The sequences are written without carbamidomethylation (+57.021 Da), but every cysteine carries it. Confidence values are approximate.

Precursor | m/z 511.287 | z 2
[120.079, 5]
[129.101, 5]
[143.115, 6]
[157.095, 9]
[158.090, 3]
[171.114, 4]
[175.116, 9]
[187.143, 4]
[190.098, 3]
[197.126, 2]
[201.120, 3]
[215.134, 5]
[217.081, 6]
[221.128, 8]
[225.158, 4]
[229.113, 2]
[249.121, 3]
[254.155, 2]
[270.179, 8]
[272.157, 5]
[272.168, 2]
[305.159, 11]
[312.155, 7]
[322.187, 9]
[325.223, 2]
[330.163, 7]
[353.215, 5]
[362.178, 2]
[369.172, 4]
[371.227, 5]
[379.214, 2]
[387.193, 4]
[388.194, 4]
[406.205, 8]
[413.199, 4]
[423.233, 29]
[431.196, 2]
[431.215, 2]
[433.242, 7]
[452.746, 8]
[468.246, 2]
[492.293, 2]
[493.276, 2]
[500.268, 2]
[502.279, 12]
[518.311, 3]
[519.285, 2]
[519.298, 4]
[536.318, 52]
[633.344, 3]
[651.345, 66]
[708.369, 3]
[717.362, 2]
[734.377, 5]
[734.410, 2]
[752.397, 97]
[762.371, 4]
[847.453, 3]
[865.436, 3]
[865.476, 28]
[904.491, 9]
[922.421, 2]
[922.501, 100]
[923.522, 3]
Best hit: VGLTDLTFR (0.99)
Mods: none
Elemental formula: C46H76N12O14
Share of listed intensity explained: 85%
Cleavages seen: 8 of 8
Measured neutral mass: 1020.559 Da
Residues whose order the peaks leave open: none
Identified fragments: 120.079: immonium F, 129.101: a2, 157.095: b2, 158.090: y1-17, 171.114: int(GL), 175.116: y1, 217.081: int(TD), 221.128: int(TF-28), 249.121: int(TF), 270.179: b3, 305.159: y2-17, 312.155: int(LTD-18), 322.187: y2, 330.163: int(LTD), 353.215: b4-18, 371.227: b4, 406.205: y3-17, 423.233: y3, 431.215: int(TDLT), 433.242: y7(2+), 452.746: y8-18(2+), 468.246: b5-18, 502.279: prec-18(2+), 518.311: y4-18, 536.318: y4, 651.345: y5, 734.377: y6-18, 752.397: y6, 847.453: b8, 865.476: y7, 904.491: y8-18, 922.501: y8

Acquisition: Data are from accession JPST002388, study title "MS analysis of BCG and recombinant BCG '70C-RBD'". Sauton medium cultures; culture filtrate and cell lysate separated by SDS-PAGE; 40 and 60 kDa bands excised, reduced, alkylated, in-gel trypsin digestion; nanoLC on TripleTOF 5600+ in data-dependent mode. Sample conditions: organism: Mycobacterium bovis BCG; medium: Sauton medium; extract: SDS-PAGE gel band, in-gel trypsin digest. The enzyme used for digestion was trypsin. The mass spectrometer was TripleTOF 5600.